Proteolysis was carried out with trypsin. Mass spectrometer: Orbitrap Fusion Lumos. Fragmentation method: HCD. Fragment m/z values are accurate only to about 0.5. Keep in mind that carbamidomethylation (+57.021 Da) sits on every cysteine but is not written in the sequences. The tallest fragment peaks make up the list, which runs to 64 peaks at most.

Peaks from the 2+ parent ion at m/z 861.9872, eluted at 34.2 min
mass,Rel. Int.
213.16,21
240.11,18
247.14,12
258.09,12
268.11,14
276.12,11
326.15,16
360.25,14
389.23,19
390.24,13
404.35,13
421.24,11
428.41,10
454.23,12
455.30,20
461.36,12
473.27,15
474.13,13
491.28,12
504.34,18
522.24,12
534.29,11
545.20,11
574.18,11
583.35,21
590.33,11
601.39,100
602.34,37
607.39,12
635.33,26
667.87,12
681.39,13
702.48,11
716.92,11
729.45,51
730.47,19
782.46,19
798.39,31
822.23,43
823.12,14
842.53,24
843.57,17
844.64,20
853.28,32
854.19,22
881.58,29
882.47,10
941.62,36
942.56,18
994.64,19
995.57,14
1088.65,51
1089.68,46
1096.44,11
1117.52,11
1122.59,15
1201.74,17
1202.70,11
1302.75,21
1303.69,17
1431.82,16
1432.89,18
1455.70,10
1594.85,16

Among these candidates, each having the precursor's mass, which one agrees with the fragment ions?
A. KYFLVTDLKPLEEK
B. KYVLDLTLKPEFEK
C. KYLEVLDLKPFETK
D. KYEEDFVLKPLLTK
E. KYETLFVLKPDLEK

E, KYETLFVLKPDLEK.

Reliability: 0.99
Peak assignments:
* 601.39 = y5
* 729.45 = y6
* 1088.65 = y9
* 602.34 = y5 isotope
* 941.62 = y8
* 853.28 = precursor-H2O(2+)
* 798.39 = y13(2+)
* 881.58 = b7
* 635.33 = b5
* 842.53 = y7
* 583.35 = y5-H2O
* 1302.75 = y11
* 994.64 = b8
* 389.23 = y3
* 782.46 = b6
* 730.47 = y6 isotope
* 942.56 = y8 isotope
* 504.34 = y4
* 1432.89 = y12 isotope
* 1201.74 = y10 or b10-H2O
* 1303.69 = y11 isotope
* 1431.82 = y12
* 1594.85 = y13
* 1122.59 = b9
* 995.57 = b8 isotope
* 404.35 = b3-NH3
* 258.09 = y2-H2O
* 667.87 = b11(2+)
* 607.39 = a5
* 522.24 = b4
* 276.12 = y2
* 421.24 = b3
* 882.47 = b7 isotope